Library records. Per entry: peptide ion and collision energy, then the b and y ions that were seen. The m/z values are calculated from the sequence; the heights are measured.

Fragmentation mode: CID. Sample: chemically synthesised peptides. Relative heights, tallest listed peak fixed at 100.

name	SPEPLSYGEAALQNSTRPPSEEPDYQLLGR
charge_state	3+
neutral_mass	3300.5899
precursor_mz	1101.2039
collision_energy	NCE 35
  458.309=2 <y4>
  524.271=3 <b5>
  586.367=1 <y5>
  611.304=4 <b6>
  702.344=1 <y12++>
  749.430=25 <y6>
  750.870=28 <y13++>
  774.367=5 <b7>
  828.921=14 <y14++>
  831.388=2 <b8>
  864.457=2 <y7>
  879.444=10 <y15++>
  901.439=11 <b17++>
  922.961=13 <y16++>
  949.966=2 <b18++>
  960.431=7 <b9>
  961.510=20 <y8>
  979.982=30 <y17++>
  998.492=5 <b19++>
  1031.468=7 <b10>
  1042.008=3 <b20++>
  1044.011=26 <y18++>
  1090.553=7 <y9>
  1136.072=30 <y20++>
  1171.051=5 <b22++>
  1171.590=44 <y21++>
  1215.589=3 <b12>
  1219.595=2 <y10>
  1236.112=7 <y22++>
  1264.622=92 <y23++>
  1277.091=7 <b24++>
  1306.627=2 <y11>
  1343.648=3 <b13>
  1346.154=48 <y24++>
  1358.622=1 <b25++>
  1389.670=58 <y25++>
  1403.680=3 <y12>
  1422.652=2 <b26++>
  1446.212=11 <y26++>
  1457.691=2 <b14>
  1494.739=100 <y27++>
  1500.733=15 <y13>
  1535.736=1 <b28++>
  1559.260=3 <y28++>
  1564.246=2 <b29++>
  1801.871=5 <b17>
$$$$

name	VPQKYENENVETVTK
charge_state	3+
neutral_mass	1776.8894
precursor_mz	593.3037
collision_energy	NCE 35
  448.277=13 <y4>
  494.740=13 <b8++>
  551.762=17 <b9++>
  577.319=52 <y5>
  581.783=17 <y10++>
  676.388=26 <y6>
  727.362=17 <y12++>
  745.388=9 <b6>
  790.430=30 <y7>
  791.391=70 <y13++>
  839.918=100 <y14++>
  919.473=4 <y8>
$$$$

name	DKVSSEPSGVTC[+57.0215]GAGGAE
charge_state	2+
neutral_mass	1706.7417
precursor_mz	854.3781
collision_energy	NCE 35
  333.140=4 <y4>
  343.198=4 <b3>
  430.230=5 <b4>
  461.199=6 <y6>
  517.262=4 <b5>
  621.230=12 <y7>
  646.304=54 <b6>
  688.312=2 <b14++>
  716.822=5 <b15++>
  722.277=51 <y8>
  743.357=2 <b7>
  745.333=8 <b16++>
  780.852=35 <b17++>
  796.865=13 <y17++>
  830.389=7 <b8>
  878.367=6 <y10>
  887.411=4 <b9>
  965.399=2 <y11>
  986.479=55 <b10>
  1062.452=100 <y12>
  1087.527=15 <b11>
  1191.495=9 <y13>
  1247.557=10 <b12>
  1278.527=7 <y14>
  1304.579=2 <b13>
  1365.559=8 <y15>
  1375.616=17 <b14>
  1432.637=4 <b15>
  1464.627=5 <y16>
  1489.659=1 <b16>
$$$$

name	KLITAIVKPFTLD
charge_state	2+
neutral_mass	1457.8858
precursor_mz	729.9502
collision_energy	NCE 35
  242.186=4 <b2>
  247.129=1 <y2>
  348.177=2 <y3>
  355.270=14 <b3>
  370.257=3 <b7++>
  410.234=1 <y7++>
  434.305=2 <b8++>
  456.318=11 <b4>
  466.776=4 <y8++>
  482.831=8 <b9++>
  495.245=3 <y4>
  527.355=36 <b5>
  552.819=5 <y10++>
  556.366=7 <b10++>
  592.298=48 <y5>
  606.889=18 <b11++>
  609.361=5 <y11++>
  640.439=58 <b6>
  663.431=80 <b12++>
  665.903=10 <y12++>
  720.393=100 <y6>
  739.508=42 <b7>
  819.461=45 <y7>
  867.603=25 <b8>
  932.545=40 <y8>
  964.655=4 <b9>
  1003.582=22 <y9>
  1104.630=36 <y10>
  1111.724=6 <b10>
  1212.771=8 <b11>
  1217.714=27 <y11>
  1330.798=12 <y12>
$$$$

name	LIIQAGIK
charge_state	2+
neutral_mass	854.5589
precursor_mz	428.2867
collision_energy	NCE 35
  227.175=31 <b2>
  315.203=4 <y6++>
  317.218=1 <y3>
  340.259=3 <b3>
  371.745=1 <y7++>
  388.255=2 <y4>
  516.314=8 <y5>
  596.377=4 <b6>
  629.398=100 <y6>
  709.461=2 <b7>
  742.482=2 <y7>
$$$$